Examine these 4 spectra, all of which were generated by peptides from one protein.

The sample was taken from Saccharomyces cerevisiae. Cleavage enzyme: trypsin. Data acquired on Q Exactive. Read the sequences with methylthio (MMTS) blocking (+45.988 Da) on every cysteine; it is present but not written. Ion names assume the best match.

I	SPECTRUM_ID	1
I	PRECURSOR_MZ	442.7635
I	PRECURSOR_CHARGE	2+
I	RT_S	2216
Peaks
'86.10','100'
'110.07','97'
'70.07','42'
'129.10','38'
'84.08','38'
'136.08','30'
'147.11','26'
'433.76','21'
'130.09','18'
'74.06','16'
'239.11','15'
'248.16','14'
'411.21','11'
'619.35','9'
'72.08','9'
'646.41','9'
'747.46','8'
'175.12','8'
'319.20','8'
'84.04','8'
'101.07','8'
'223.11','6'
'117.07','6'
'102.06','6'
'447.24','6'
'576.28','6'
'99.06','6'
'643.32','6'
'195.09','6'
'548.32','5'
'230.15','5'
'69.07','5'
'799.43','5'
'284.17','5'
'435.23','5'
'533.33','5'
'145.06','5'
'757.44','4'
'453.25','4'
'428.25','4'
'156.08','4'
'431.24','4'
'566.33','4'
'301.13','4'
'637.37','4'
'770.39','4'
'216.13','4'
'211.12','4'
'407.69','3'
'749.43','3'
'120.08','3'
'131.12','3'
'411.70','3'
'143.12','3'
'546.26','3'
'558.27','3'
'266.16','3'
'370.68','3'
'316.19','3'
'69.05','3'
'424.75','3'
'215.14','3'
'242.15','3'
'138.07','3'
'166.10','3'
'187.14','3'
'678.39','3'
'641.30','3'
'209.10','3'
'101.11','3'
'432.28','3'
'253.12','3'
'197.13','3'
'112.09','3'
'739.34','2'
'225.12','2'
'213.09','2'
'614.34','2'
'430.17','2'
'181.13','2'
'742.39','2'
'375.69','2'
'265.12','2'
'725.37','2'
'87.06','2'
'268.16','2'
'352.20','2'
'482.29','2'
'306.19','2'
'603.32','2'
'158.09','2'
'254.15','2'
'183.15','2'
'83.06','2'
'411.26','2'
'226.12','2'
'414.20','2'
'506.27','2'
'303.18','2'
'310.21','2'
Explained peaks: 147.11: y1+ +K, 248.16: y2+ +T, 319.20: y3+ +A, 432.28: y4+ +L, 533.33: y5+ +T, 646.41: y6+ +I, 747.46: y7+ +T, 239.11: b2+ +HT, 352.20: b3+ +I, 453.25: b4+ +T, 566.33: b5+ +L, 637.37: b6+ +A, 129.10: y1-H2O+, 130.09: y1-NH3+, 230.15: y2-H2O+, 435.23: b4-H2O+, 548.32: b5-H2O+, 619.35: b6-H2O+, 211.12: a2+, 433.76: precursor-H2O++, 187.14: internal TI-CO, 197.13: internal TI-H2O, 215.14: internal TI, 316.19: internal TIT, 74.06: T immonium, 84.08: K-NH3 immonium, 86.10: L/I immonium, 101.11: K immonium, 110.07: H immonium
Candidates:
#1 HTITLATK	99%

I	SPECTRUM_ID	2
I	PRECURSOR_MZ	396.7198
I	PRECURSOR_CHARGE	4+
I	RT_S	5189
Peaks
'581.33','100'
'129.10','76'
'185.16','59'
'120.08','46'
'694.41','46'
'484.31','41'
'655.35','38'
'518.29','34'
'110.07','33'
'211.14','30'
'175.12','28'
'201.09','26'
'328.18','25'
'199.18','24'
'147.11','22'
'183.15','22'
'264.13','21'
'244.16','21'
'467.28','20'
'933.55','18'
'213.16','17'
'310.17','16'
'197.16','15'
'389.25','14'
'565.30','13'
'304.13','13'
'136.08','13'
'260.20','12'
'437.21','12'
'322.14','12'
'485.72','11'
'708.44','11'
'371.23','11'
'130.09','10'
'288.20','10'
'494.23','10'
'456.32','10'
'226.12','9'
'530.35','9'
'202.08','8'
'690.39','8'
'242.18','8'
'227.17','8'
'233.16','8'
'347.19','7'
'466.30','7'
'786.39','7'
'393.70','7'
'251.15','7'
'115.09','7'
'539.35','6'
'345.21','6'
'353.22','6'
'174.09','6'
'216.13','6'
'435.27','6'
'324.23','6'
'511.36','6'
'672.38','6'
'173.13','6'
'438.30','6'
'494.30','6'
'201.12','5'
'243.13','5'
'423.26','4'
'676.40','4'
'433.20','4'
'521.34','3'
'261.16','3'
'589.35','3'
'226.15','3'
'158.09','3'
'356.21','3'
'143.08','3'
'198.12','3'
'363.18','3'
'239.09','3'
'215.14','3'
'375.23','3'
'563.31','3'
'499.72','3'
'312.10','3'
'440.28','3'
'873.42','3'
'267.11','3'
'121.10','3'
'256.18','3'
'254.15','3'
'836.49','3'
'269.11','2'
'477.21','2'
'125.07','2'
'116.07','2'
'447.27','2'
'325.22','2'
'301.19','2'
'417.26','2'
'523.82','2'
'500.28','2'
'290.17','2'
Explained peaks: 175.12: y1+ +R, 288.20: y2+ +I, 389.25: y3+ +T, 518.29: y4+ +E, 655.35: y5+ +H, 328.18: y5++, 786.39: y6+ +M, 393.70: y6++, 873.42: y7+ +S, 437.21: y7++, 494.23: y8++ +N, 242.18: b2+ +KL, 371.23: b3+ +E, 484.31: b4+ +L, 158.09: y1-NH3+, 500.28: y4-H2O+, 485.72: y8-NH3++, 353.22: b3-H2O+, 466.30: b4-H2O+, 694.41: b6-NH3+, 456.32: a4+, 356.21: internal LEL, 110.07: H immonium
Candidates:
#1 KLELINSMHETIR	99%
Likely interfering peptide: ISKPIIPQHILTPK/4 at m/z 397.00, with 147.11: y1+, 201.12: b2+, 244.16: y2+, 345.21: y3+, 539.35: b5+, 708.44: y6+, 836.49: y7+, 933.55: y8+

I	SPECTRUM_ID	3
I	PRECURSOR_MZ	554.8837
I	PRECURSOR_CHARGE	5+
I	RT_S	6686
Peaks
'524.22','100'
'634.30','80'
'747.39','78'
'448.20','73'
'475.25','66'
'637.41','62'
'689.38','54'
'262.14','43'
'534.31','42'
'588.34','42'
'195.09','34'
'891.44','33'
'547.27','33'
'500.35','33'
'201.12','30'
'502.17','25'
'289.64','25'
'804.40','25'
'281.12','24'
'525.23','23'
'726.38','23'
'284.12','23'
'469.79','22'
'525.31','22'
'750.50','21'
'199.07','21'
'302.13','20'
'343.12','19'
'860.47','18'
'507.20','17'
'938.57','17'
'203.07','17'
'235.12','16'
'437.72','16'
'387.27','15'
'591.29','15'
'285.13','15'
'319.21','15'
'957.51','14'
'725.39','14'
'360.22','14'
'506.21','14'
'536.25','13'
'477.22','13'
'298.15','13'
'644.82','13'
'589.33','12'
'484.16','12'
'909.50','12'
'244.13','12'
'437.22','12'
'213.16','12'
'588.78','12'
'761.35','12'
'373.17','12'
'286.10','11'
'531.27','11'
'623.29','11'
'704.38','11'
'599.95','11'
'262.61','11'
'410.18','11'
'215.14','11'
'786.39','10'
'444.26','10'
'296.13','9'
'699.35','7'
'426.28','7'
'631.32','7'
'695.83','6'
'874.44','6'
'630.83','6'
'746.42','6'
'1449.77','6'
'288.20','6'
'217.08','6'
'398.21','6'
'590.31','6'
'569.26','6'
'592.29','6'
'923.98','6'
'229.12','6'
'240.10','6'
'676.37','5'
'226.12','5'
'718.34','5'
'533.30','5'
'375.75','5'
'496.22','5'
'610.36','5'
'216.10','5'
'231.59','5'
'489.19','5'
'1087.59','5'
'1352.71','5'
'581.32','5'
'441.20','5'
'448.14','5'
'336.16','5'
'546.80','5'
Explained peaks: 262.14: y2+ +DK, 448.20: y4+ +GE, 547.27: y5+ +V, 634.30: y6+ +S, 747.39: y7+ +I, 860.47: y8+ +I, 1087.59: y10+ +NL, 1352.71: y12+ +HQ, 1449.77: y13+ +P, 725.39: y13++, 923.98: y16++ +IFH, 195.09: b2+ +GH, 296.13: b3+ +T, 410.18: b4+ +N, 524.22: b5+ +N, 262.61: b5++, 623.29: b6+ +V, 599.95: b16+++, 244.13: y2-H2O+, 373.17: y3-H2O+, 506.21: b5-H2O+, 507.20: b5-NH3+, 496.22: a5+, 284.12: internal VDS-H2O, 302.13: internal VDS, 477.22: internal PHQN
Candidates:
#1 GHTNNVDSVIFHPHQNLIISVGEDK	99%

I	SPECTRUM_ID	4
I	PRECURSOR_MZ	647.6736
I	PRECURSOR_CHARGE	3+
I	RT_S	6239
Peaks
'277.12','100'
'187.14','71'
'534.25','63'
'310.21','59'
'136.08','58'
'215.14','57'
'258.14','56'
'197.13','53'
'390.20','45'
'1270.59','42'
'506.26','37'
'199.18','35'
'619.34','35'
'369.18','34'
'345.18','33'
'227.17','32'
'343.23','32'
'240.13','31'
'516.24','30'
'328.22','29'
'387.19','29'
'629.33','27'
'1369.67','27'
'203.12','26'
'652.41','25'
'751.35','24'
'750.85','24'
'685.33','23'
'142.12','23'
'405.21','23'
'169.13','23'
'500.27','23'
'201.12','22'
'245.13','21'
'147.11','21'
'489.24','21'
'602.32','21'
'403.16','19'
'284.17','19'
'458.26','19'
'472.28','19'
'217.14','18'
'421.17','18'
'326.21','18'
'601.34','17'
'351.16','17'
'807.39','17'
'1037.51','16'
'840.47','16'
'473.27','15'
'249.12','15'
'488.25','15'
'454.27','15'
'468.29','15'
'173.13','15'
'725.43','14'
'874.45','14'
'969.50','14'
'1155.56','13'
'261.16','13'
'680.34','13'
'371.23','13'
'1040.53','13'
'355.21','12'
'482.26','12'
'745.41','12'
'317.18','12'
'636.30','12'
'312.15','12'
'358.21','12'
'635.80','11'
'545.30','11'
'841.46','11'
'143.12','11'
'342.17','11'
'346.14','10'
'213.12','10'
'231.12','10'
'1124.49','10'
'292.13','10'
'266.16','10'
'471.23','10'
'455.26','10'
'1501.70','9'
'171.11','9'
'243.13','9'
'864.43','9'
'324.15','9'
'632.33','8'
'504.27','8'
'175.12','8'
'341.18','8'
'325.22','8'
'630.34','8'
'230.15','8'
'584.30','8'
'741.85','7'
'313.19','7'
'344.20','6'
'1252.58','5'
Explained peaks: 147.11: y1+ +K, 284.17: y2+ +H, 355.21: y3+ +A, 468.29: y4+ +L, 725.43: y6+ +EK, 969.50: y8+ +ED, 1040.53: y9+ +A, 1155.56: y10+ +D, 1270.59: y11+ +D, 635.80: y11++, 1369.67: y12+ +V, 685.33: y12++, 750.85: y13++ +M, 807.39: y14++ +L, 215.14: b2+ +IT, 328.22: b3+ +L, 266.16: y2-H2O+, 1252.58: y11-H2O+, 741.85: y13-H2O++, 197.13: b2-H2O+, 310.21: b3-H2O+, 187.14: a2+, 344.20: internal LMV, 346.14: internal MVD, 358.21: internal LLM, 371.23: internal EKL, 636.30: y11++ M+1, 751.35: y13++ M+1
Candidates:
#1 ITLLMVDDAEDEKLAHK	99%

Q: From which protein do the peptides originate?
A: Coatomer subunit alpha (COP1, P53622).

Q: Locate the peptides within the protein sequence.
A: GHTNNVDSVIFHPHQNLIISVGEDK (251-275), HTITLATK (513-520), KLELINSMHETIR (521-533), ITLLMVDDAEDEKLAHK (1020-1036).

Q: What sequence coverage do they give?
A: The coverage comes to 63 of 1201 residues, or 5%.